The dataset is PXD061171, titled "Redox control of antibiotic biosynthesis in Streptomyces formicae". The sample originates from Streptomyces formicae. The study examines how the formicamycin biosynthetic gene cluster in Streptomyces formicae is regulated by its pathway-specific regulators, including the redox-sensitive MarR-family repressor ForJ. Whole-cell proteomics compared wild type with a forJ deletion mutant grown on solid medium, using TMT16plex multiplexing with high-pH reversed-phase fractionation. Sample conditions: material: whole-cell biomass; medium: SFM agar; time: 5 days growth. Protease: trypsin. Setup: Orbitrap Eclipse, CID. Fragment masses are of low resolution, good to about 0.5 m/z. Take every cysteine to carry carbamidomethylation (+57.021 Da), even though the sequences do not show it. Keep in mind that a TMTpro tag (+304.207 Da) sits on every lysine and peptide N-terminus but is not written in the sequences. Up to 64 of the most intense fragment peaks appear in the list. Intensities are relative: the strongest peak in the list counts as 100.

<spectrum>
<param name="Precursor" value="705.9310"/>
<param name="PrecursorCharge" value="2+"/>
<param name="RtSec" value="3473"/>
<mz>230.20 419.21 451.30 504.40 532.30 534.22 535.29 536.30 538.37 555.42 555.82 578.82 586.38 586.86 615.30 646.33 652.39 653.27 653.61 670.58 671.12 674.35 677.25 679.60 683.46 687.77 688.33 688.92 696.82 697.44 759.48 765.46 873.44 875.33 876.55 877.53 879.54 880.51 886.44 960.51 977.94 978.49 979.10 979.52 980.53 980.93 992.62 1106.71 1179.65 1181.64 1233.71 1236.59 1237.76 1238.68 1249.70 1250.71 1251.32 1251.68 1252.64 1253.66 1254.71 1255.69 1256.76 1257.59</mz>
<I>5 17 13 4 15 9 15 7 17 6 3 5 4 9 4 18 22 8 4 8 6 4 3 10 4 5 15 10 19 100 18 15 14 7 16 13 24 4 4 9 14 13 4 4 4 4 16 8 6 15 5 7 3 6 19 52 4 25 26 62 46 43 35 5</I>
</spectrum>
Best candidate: NLNLNSK
Certainty: 0.99
Not ruled out: none
PTMs: only the fixed ones
Monoisotopic mass: 1409.8488 Da
Explained intensity: 25%
Bonds covered: 6 of 6
From protein: D-alanyl-D-alanine carboxypeptidase (KY5_4136c, A0A291QCF1)
Taxon: Streptomyces formicae
Neutral mass: 1409.847 Da
Annotation: [(879.54, "y5"), (652.39, "y3"), (696.82, "precursor-H2O^2+"), (646.33, "b3"), (759.48, "b4"), (538.37, "y2"), (419.21, "b1"), (992.62, "y6"), (532.30, "b2"), (765.46, "y4"), (873.44, "b5"), (451.30, "y1"), (960.51, "b6"), (653.27, "y3 isotope"), (504.40, "a2"), (880.51, "y5 isotope")]